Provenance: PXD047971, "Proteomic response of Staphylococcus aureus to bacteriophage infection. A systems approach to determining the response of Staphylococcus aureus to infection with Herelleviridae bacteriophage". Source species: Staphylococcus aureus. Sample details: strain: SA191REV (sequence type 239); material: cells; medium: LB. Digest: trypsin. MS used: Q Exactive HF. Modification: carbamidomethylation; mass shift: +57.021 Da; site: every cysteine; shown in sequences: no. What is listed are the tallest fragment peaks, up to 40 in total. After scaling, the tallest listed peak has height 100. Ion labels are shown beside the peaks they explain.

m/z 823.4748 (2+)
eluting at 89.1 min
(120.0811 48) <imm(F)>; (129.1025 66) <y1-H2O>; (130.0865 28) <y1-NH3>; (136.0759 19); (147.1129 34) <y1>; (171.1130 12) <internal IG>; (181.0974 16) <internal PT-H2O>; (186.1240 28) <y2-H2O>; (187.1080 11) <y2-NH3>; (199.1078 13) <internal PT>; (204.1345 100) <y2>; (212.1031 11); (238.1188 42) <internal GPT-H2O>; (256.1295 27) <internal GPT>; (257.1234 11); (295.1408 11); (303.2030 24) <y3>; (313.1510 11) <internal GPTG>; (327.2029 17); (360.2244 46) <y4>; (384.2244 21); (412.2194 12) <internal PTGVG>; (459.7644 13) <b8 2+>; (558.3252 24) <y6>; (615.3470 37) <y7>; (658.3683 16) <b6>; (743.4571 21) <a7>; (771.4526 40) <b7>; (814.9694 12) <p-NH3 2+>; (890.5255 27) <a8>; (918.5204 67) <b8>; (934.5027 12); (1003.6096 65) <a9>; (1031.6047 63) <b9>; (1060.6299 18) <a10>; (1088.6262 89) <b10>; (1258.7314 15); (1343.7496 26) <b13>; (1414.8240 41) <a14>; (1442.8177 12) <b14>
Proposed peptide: RPIGSFIFLGPTGVGK, probability 50%; RPIGSFLFLGPTGVGK, probability 50%
These differ only by I and L, which have the same mass.
Precursor neutral mass: 1644.935 Da